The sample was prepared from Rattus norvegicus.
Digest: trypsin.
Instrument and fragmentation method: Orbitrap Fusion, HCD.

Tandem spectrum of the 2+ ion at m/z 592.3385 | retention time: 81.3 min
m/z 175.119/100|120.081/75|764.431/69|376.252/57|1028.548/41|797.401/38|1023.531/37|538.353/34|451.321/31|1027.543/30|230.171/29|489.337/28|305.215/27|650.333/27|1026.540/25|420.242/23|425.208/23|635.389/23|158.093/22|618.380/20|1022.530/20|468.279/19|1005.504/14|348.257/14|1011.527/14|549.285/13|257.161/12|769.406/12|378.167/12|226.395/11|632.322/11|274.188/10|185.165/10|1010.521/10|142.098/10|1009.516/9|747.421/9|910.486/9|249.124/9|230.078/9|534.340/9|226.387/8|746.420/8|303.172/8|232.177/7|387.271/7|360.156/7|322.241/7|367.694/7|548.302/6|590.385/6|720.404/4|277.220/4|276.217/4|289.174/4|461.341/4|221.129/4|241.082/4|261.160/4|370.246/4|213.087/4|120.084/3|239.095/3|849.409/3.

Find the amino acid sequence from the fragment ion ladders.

The neutral mass of the precursor (m/z 592.3385, 2+) is 1182.662 Da.

y ions: C-terminus first, starting mass water plus a proton (19.018):
y1 175.119: +156.101 = R
y2 274.188: +99.069 = V
y3 387.271: +113.083 = L/I
y4 534.340: +147.069 = F
y5 635.389: +101.049 = T
y6 764.431: +129.042 = E
Whole peptide (MH+) minus the last y ion: 419.24 = D with the terminal +304.21

The b-ion series, read from the N-terminus, with a start of 1.007 (one proton):
b1 420.242: +419.235 = D with the terminal +304.21
b2 549.285: +129.043 = E
b3 650.333: +101.048 = T
b4 797.401: +147.068 = F
b5 910.486: +113.085 = L/I
Last b ion to MH+ minus water: 255.17 = maybe R + V; order not shown

Assigned peptide (+304.21)-DETFLVR, theoretical mass 1182.657 Da. The steps do not tell L from I, so the letters chosen there are not shown by the ladders.

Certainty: confident, 99%
Ion assignments: 120.081 = immonium F, 158.093 = y1-NH3, 175.119 = y1, 221.129 = int TF-CO, 249.124 = int TF, 257.161 = y2-NH3, 261.160 = int FL, 274.188 = y2, 305.215 = cleaved tag, 360.156 = int ETF-H2O, 370.246 = y3-NH3, 378.167 = int ETF, 387.271 = y3, 420.242 = b1, 534.340 = y4, 549.285 = b2, 632.322 = b3-H2O, 635.389 = y5, 650.333 = b3, 746.420 = y6-H2O, 764.431 = y6, 769.406 = a4, 797.401 = b4, 910.486 = b5